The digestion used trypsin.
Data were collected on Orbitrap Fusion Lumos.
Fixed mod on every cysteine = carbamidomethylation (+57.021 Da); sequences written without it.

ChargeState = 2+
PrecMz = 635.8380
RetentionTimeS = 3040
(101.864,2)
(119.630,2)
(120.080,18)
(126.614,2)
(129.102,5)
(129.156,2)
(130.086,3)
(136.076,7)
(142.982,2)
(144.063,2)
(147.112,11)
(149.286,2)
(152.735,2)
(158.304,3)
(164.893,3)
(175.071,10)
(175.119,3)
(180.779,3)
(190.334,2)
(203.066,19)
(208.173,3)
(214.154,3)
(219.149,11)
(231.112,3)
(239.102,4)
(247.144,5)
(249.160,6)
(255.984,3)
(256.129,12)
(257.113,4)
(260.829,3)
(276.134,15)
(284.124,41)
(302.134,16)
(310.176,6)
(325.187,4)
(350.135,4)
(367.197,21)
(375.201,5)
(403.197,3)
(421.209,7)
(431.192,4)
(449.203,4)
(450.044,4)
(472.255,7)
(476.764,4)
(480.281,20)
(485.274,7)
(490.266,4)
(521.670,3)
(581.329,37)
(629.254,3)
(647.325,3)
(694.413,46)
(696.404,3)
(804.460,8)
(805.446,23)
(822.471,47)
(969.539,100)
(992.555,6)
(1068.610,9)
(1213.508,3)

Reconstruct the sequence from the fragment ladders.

The precursor appears at m/z 635.8380 with charge 2+; its neutral mass is 1269.661 Da.

y series, C-terminal residue first, counted from water plus a proton (19.018):
y1 147.112: +128.094 = K
y2 310.176: +163.064 = Y
y3 367.197: +57.021 = G
y4 480.281: +113.084 = L/I
y5 581.329: +101.048 = T
y6 694.413: +113.084 = L/I
y7 822.471: +128.058 = Q
y8 969.539: +147.068 = F
y9 1068.610: +99.071 = V
Delta mass, final y ion to intact peptide (MH+): 202.06 = possibly A + M, or D + S (order not shown)

b ions, from the N-terminus, starting at a proton (1.007):
b2 203.066: +202.059 = possibly A + M, or D + S (order not shown)
b3 302.134: +99.068 = V
b4 449.203: +147.069 = F

The steps fix <202.059>VFQLTLGYK, where a mass stands for residues that they leave open. L = Leu or Ile.

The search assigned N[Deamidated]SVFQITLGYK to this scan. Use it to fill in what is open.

N[Deamidated]S weighs 202.059, for the gap of 202.059.
The whole peptide comes to 1269.661 Da, against 1269.661 measured.

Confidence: high, 99%
Explained peaks:
Imm-F 120.080
y1-H2O 129.102
y1-NH3 130.086
Imm-Y 136.076
y1 147.112
a2 175.071
b2 203.066
internal VF-CO 219.149
internal VF 247.144
internal FQ 276.134
b3-H2O 284.124
b3 302.134
y2 310.176
y3 367.197
internal VFQ 375.201
a4 421.209
b4-H2O 431.192
b4 449.203
y8-NH3 2+ 476.764
y4 480.281
y8 2+ 485.274
internal FQIT 490.266
y5 581.329
y6 694.413
y7-H2O 804.460
y7-NH3 805.446
y7 822.471
y8 969.539
y9 1068.610